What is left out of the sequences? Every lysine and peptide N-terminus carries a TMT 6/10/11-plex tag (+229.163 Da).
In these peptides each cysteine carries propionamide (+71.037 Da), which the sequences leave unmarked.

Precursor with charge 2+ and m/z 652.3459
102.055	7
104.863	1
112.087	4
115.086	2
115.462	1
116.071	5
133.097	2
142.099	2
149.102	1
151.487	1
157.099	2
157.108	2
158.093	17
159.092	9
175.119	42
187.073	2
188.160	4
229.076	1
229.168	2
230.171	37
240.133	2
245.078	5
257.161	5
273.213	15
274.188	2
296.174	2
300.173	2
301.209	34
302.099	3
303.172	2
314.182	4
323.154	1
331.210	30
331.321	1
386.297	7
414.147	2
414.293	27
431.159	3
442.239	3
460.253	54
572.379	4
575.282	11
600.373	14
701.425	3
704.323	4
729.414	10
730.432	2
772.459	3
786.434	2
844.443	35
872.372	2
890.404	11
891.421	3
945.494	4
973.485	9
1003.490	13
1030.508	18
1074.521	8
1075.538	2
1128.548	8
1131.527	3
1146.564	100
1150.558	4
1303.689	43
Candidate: ALWEDEGVR (almost certain, 99%)
Elemental formula: C55[13C]4H91N14[15N]O18
Calculated mass: 1302.6771 Da
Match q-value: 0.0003
Taxon: Mus musculus
Observed mass: 1302.677 Da
Identified fragments:
175.119: y1 +R
274.188: y2 +V
331.210: y3 +G
460.253: y4 +E
575.282: y5 +D
704.323: y6 +E
890.404: y7 +W
1003.490: y8 +L
301.209: b1 +A
414.293: b2 +L
600.373: b3 +W
729.414: b4 +E
844.443: b5 +D
973.485: b6 +E
1030.508: b7 +G
157.108: y1-H2O
158.093: y1-NH3
257.161: y2-NH3
314.182: y3-NH3
442.239: y4-H2O
273.213: a1
386.297: a2
572.379: a3
701.425: a4
945.494: a6
1303.689: precursor
157.099: internal GV
187.073: internal EG
245.078: internal ED
300.173: internal LW
302.099: internal DEG
431.159: internal WED
102.055: immonium E
112.087: immonium R-NH3
159.092: immonium W
230.171: whole tag

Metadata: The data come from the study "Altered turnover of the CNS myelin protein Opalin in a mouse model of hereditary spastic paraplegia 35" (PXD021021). The sample was taken from Mus musculus. Experimental condition: material: brain myelin; mixed conditions: wild type and FA2H knockout at 6, 13 and 17 months. Enzymatic digestion was performed using trypsin. Note that the instrument was LTQ Orbitrap Velos. The software merged each recognised isotope cluster into one peak at charge 1.